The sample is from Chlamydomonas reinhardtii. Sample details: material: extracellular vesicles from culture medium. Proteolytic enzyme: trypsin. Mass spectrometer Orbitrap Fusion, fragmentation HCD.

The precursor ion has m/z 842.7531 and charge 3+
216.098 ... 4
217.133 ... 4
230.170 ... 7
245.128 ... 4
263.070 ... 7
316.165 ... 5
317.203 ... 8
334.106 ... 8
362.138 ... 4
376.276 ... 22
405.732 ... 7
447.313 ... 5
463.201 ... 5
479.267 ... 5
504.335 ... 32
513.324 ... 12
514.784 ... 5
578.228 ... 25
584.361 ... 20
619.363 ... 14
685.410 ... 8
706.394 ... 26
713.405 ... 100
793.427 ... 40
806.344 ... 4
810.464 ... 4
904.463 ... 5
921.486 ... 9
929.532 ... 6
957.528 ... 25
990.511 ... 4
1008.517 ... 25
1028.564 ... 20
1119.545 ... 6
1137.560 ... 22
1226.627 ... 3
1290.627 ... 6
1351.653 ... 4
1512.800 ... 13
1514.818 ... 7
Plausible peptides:
#1 [+229.1629]-SPVAEPFAM[+15.9949]DVESQSSDGAK[+229.1629] 99%
PTMs: a TMT 6/10/11-plex tag on the N-terminus, oxidation on M9 and a TMT 6/10/11-plex tag on K20
Molecular formula: C102[13C]8H174N24[15N]2O39S
Calculated monoisotopic mass: 2525.2361 Da
Precursor error: +0.5 ppm
Intensity explained: 92%
Bond coverage: 18 of 19
Precursor neutral mass: 2525.237 Da
Order taken from the database: P2-V3
Assignments:
216.098: int(SQ)
217.133: int(PF-CO)
230.170: tag ion
245.128: int(PF)
263.070: int(M[+15.9949]D)
316.165: int(PFA)
317.203: b1
334.106: int(AM[+15.9949]D)
362.138: int(M[+15.9949]DV)
376.276: y1
447.313: y2
463.201: int(PFAM[+15.9949])
504.335: y3
513.324: b3
578.228: int(PFAM[+15.9949]D)
584.361: b4
619.363: y4
685.410: a5
706.394: y5
713.405: b5
793.427: y6
810.464: b6
904.463: y7-NH3
921.486: y7
929.532: a7
957.528: b7
990.511: y8-H2O
1008.517: y8
1028.564: b8
1119.545: y9-H2O
1137.560: y9
1226.627: b10-CH4SO
1290.627: b10
1351.653: y11